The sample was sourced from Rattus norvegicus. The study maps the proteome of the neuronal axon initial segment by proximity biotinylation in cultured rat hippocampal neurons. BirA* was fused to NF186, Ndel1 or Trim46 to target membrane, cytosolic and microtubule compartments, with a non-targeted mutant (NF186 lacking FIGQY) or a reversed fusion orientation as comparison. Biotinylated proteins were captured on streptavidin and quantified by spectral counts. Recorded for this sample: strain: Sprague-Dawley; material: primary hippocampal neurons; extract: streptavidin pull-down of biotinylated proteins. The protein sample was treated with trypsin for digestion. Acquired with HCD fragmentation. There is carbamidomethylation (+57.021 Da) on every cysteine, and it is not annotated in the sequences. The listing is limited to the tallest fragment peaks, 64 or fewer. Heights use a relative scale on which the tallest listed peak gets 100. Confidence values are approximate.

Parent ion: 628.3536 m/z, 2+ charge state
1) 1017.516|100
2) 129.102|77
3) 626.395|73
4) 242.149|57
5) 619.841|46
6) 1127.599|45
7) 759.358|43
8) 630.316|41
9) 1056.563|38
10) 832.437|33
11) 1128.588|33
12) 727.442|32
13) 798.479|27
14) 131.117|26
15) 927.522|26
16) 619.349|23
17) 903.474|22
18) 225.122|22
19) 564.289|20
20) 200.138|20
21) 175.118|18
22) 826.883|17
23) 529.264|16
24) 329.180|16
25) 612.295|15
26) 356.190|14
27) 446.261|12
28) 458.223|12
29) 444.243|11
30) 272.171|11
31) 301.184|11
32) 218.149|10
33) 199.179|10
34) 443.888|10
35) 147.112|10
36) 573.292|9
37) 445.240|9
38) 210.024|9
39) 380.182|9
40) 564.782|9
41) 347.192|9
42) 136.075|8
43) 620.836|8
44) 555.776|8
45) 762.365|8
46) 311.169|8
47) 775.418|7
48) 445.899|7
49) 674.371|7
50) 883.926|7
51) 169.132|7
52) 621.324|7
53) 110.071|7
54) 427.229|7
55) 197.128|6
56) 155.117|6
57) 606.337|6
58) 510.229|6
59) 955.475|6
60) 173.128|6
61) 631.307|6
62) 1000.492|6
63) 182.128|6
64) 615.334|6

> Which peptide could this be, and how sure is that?
- KAEEATPVAALR, probability 99%

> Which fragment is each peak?
  175.118 y(1)
  182.128 b(2)-H2O
  200.138 b(2)
  242.149 VAA internal
  301.184 a(3)
  311.169 b(3)-H2O
  329.180 b(3)
  458.223 b(4)
  529.264 b(5)
  612.295 b(6)-H2O
  619.349 precursor-H2O^2
  619.841 precursor-NH3^2
  626.395 y(6)
  727.442 y(7)
  798.479 y(8)
  927.522 y(9)
  1056.563 y(10)
  1127.599 y(11)

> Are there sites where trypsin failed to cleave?
1, located after K1.